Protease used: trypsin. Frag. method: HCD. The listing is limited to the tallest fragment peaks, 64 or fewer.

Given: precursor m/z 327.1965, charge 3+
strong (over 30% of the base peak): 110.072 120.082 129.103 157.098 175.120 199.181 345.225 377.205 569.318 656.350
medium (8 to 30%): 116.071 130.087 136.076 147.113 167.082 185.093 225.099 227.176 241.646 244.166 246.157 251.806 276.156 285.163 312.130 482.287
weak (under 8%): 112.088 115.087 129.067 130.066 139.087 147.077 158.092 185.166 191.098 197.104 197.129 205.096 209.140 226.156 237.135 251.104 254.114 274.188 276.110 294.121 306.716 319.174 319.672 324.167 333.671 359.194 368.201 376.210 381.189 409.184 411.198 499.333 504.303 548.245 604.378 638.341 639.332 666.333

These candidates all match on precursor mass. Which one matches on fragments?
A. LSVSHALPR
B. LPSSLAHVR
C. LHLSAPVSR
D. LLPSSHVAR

D, namely LLPSSHVAR.

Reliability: 99%
Ions assigned: 175.120 is y1, 246.157 is y2, 345.225 is y3, 482.287 is y4, 241.646 is y4^2, 569.318 is y5, 285.163 is y5^2, 656.350 is y6, 377.205 is y7^2, 251.806 is y7^3, 227.176 is b2, 158.092 is y1-NH3, 276.156 is y5-H2O^2, 638.341 is y6-H2O, 319.672 is y6-H2O^2, 368.201 is y7-H2O^2, 199.181 is a2, 157.098 is int. PS-CO, 167.082 is int. PS-H2O, 185.093 is int. PS, 197.104 is int. SH-CO, 209.140 is int. HV-CO, 225.099 is int. SH, 237.135 is int. HV, 294.121 is int. SSH-H2O, 312.130 is int. SSH, 324.167 is int. SHV, 409.184 is int. PSSH, 411.198 is int. SSHV, 110.072 is imm H, 112.088 is imm R-NH3